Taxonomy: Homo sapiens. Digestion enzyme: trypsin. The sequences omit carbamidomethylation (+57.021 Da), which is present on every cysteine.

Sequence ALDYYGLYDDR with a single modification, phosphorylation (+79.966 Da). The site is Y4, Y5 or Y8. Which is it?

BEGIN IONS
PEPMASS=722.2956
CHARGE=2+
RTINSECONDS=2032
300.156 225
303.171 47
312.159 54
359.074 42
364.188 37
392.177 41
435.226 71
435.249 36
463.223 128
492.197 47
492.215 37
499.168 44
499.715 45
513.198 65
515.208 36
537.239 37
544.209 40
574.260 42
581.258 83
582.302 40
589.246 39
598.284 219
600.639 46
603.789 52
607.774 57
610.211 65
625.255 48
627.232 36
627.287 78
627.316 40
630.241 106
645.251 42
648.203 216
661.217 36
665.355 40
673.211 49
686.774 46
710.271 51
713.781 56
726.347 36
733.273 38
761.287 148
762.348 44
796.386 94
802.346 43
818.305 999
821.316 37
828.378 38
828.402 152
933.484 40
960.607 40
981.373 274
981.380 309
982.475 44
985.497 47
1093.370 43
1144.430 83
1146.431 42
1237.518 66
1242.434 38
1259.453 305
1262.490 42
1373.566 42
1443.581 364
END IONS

The observation of y4 at 648.203, y5 at 761.287 and y6 at 818.305 is consistent with Y8 and inconsistent with Y5. The evidence from y4 at 648.203, y6 at 818.305 and y7 at 981.373 fits Y8 and not Y4. It is on Y8, making the peptide ALDYYGLY[+79.9663]DDR.

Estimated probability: 0.99
Identified fragments: {"648.203": "y4", "761.287": "y5", "818.305": "y6", "981.373": "y7", "1144.430": "y8", "1259.453": "y9", "630.241": "y9 2+", "686.774": "y10 2+", "300.156": "b3", "463.223": "b4", "796.386": "b7", "1242.434": "y9-NH3", "435.226": "a4", "713.781": "precursor-NH3 2+", "1443.581": "precursor"}